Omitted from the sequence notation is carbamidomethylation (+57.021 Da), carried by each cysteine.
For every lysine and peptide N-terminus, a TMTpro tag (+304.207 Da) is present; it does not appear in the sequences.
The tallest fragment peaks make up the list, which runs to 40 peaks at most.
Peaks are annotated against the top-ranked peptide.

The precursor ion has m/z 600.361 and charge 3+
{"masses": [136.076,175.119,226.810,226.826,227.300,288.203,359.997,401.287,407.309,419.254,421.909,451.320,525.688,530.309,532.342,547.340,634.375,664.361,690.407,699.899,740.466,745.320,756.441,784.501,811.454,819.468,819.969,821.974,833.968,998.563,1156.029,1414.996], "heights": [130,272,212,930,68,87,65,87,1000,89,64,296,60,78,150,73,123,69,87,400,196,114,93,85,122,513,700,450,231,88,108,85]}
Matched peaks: {"y1 +R": 175.119, "y2 +L": 288.203, "y3 +I": 401.287, "y6 +PLE": 740.466, "y10^2+": 634.375, "b1 +N": 419.254, "b2 +L": 532.342, "b6^2+": 530.309, "b9^2+ +PLE": 699.899, "b10^2+ +I": 756.441, "b4-NH3": 784.501}
Proposed sequence: NLLREEPLEILR (99%)
Mods: only the fixed ones
Molecular formula: C74[13C]7H140N20[15N]2O23
Calculated mass: 1798.0637 Da
Share of listed intensity explained: 23%
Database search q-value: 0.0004
Measured neutral mass: 1798.061 Da
Stretches of unproven order: L3-E6, P7-E9

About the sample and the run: Digestion of the proteins employed trypsin. Analysis was carried out on Orbitrap Fusion Lumos.